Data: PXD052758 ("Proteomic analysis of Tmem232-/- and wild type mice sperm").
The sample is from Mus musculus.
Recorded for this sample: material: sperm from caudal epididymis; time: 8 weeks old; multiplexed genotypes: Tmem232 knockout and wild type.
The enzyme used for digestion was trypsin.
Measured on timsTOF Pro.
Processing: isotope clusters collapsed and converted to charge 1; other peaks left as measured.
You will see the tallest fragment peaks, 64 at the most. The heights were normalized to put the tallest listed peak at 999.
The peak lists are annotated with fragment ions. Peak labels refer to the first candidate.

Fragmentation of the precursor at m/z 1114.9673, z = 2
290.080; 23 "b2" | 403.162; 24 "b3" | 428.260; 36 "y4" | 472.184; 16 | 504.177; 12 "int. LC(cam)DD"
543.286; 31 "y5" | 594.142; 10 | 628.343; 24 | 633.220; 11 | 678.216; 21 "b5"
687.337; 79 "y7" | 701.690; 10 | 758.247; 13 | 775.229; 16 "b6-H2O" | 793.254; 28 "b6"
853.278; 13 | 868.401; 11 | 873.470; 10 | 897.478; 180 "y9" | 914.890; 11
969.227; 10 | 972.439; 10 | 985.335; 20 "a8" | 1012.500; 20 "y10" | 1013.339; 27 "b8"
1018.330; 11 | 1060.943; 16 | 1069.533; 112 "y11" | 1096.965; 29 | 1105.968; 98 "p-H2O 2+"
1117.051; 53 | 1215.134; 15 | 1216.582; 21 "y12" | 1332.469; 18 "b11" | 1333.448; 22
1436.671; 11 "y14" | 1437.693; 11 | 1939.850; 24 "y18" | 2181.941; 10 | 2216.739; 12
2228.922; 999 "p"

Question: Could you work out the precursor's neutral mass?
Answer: Result 2227.920 Da; calc: (m/z − 1.00728) × 2.

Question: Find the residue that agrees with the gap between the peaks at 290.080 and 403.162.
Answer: Spacing 113.082 -> leucine or isoleucine (L/I), residue mass 113.084.

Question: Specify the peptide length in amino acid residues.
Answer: A total of 20 residues.

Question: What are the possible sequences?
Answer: C(cam)ELC(cam)DDGYFGDPLGSN(deam)GPVR
Match probability: 98%

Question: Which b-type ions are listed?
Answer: b2, b3, b5, b6, b8 and b11.